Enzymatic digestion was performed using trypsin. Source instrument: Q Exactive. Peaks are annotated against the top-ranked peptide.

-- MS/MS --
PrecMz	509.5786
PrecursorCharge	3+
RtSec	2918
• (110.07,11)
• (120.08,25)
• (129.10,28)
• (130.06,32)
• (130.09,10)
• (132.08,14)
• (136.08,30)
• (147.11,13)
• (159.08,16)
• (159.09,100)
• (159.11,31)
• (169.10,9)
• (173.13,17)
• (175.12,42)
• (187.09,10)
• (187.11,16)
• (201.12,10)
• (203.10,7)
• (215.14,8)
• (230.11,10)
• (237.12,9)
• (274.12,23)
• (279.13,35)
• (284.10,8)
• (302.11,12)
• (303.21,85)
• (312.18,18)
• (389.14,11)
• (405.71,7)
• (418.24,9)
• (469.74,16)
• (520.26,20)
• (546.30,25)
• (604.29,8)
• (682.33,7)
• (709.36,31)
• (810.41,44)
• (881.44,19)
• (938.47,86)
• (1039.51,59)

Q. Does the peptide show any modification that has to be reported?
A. None to report.

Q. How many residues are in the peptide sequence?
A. The peptide is 13 residues long.

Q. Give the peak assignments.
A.
175.12 y1
303.21 y2
418.24 y3
546.30 y4
709.36 y5
810.41 y6
405.71 y6++
881.44 y7
938.47 y8
469.74 y8++
1039.51 y9
520.26 y9++
187.11 b2
604.29 y10-H2O++
169.10 b2-H2O
159.11 a2
159.08 int. TG
230.11 int. TGA
389.14 int. SDW
136.08 immonium Y
159.09 immonium W

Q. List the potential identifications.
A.
#1 VSDWTGATYQDKR - very strong, 99%

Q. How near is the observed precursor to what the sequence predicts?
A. From the calculated m/z, 509.5793, an error of -1.4 ppm follows.

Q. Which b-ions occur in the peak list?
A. b2.

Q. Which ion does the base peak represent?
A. m/z 159.09 corresponds to immonium W, i.e. the immonium ion of tryptophan.